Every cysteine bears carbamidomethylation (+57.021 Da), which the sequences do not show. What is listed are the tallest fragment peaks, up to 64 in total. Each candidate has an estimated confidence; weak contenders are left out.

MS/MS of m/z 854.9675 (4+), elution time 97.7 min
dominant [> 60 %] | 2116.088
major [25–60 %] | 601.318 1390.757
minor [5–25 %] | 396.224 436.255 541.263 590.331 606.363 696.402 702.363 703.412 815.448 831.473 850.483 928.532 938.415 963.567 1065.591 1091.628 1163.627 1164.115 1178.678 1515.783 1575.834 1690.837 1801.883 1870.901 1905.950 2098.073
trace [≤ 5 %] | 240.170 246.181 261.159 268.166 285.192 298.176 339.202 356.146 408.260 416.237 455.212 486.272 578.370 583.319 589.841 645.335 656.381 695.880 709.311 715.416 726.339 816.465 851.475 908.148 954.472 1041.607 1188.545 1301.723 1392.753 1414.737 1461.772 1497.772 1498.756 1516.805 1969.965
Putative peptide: FLPQPIPGIQPLPLSQDNAPDLHLLTPEEVK (confident)
Mods: none; Calculated monoisotopic mass: 3415.8391 Da; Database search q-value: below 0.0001; Species: Sordaria macrospora; Residues whose order the peaks leave open: F1-L2, P3-Q4, P7-G8, P11-L12, P13-L14, S15-D17, N18-A19, P20-D21, P27-E29, V30-K31
Fragment matches: y2+ (246.181) | y5+ (601.318) | y6+ (702.363) | y7+ (815.448) | y8+ (928.532) | y9+ (1065.591) | y10+ (1178.678) | y10++ (589.841) | y12+ (1390.757) | y12++ (695.880) | y14+ (1575.834) | y17+ (1905.950) | y19+ (2116.088) | y21++ (1163.627) | b2+ (261.159) | b4+ (486.272) | b5+ (583.319) | b6+ (696.402) | b8+ (850.483) | b9+ (963.567) | b10+ (1091.628) | y16-NH3+ (1801.883) | y19-H2O+ (2098.073) | IPG internal (268.166) | PLS internal (298.176) | LPQ internal (339.202) | PEE internal (356.146) | PGIQ internal (396.224) | LPQP internal (436.255) | PEEV internal (455.212) | PLSQD internal (541.263) | PQPIPG internal (590.331) | PIPGIQ internal (606.363)

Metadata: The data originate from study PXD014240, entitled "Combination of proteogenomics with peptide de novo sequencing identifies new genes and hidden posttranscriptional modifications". Source species: Sordaria macrospora. Experimental condition: strain: R19027 (wild type); genotype: wild type; genome: PRJNA391581; material: mycelium; time: 7 days; medium: BMM liquid medium; method: trypsin digestion, pH 8. Digestion was done with trypsin.